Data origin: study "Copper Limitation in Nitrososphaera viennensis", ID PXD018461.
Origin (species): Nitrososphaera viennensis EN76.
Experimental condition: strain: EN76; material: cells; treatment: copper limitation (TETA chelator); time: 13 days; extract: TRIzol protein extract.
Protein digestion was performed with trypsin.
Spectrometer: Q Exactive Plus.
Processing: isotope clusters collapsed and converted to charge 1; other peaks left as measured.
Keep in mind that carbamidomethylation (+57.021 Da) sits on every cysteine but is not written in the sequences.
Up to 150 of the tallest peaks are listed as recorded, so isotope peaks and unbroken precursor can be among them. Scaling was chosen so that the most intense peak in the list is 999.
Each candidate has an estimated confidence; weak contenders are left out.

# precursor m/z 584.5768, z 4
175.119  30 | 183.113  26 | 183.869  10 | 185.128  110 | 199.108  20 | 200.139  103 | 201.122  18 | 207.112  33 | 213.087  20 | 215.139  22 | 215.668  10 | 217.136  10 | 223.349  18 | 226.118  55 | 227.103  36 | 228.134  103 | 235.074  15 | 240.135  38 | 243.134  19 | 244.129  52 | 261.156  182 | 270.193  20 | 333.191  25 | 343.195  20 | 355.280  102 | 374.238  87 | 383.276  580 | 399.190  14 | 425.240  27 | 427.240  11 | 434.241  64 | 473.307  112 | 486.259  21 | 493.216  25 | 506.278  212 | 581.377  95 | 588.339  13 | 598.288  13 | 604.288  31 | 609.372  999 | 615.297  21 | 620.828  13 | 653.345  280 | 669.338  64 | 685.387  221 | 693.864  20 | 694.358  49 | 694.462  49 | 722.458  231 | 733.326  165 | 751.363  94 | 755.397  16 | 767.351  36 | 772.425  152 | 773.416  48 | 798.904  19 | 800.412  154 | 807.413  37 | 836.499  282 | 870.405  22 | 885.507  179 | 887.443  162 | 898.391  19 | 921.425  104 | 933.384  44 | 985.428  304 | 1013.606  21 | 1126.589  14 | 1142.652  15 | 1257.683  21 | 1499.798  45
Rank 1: RLLPELNLEDEKLSPDVLNK (confidence 99%)
Mods: none
Calculated monoisotopic mass: 2334.2795 Da
Mass error: -0.6 ppm
Share of listed intensity explained: 68%
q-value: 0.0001
Organism: Nitrososphaera viennensis
Fragment annotation: 609.372 is b5 | 383.276 is b3 | 836.499 is b7 | 653.345 is b11-NH3²⁺ | 722.458 is b6 | 685.387 is y6 | 261.156 is y2 | 885.507 is y8 | 772.425 is y7 | 473.307 is y4 | 200.139 is internal-LN-CO | 228.134 is internal-LN | 355.280 is a3 | 581.377 is a5 | 374.238 is y3 | 244.129 is y2-NH3 | 694.462 is a6 | 1499.798 is y13 | 807.413 is y14²⁺ | 227.103 is internal-PE | 425.240 is internal-PDVL | 183.113 is internal-LS-H2O | 215.139 is internal-EL-CO | 1257.683 is y11 | 1013.606 is y9 | 486.259 is internal-DEKL | 213.087 is internal-PD | 270.193 is b2 | 693.864 is y12²⁺ | 343.195 is y6²⁺ | 199.108 is internal-PE-CO | 798.904 is y14-NH3²⁺ | 243.134 is internal-EL | 201.122 is internal-LS | 755.397 is y7-NH3 | 1142.652 is y10 | 399.190 is internal-SPDV | 588.339 is y5 | 620.828 is y11-NH3²⁺